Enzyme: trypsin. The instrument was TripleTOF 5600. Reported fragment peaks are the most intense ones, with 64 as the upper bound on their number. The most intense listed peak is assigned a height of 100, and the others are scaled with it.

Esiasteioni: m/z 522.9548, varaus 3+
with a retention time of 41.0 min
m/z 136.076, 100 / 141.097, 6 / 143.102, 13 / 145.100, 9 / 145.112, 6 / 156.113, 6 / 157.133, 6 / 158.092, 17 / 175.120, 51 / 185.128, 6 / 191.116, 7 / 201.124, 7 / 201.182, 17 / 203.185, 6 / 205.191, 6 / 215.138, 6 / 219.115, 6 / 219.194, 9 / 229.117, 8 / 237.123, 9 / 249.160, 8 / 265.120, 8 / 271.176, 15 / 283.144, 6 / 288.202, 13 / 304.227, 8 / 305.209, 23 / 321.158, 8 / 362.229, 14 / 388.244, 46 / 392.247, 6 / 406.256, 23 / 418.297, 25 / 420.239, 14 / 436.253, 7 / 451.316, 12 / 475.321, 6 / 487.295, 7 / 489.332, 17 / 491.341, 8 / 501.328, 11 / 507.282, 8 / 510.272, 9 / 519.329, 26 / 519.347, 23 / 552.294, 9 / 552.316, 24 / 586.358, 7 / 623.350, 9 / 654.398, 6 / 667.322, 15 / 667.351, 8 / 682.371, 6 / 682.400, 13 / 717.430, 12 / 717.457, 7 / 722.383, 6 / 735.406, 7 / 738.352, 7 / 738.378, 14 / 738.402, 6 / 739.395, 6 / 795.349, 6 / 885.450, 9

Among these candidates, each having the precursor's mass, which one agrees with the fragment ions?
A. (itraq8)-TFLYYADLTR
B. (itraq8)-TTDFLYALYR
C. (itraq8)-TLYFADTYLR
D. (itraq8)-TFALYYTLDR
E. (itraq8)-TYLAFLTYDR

Answer: C

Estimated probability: 0.90
Assignments: 136.076 is imm Y | 158.092 is y1-NH3 | 175.120 is y1 | 271.176 is y2-NH3 | 288.202 is y2 | 406.256 is b1 | 491.341 is a2 | 501.328 is b2-H2O | 519.347 is b2 | 552.316 is y4 | 667.351 is y5 | 682.400 is b3 | 738.378 is y6 | 885.450 is y7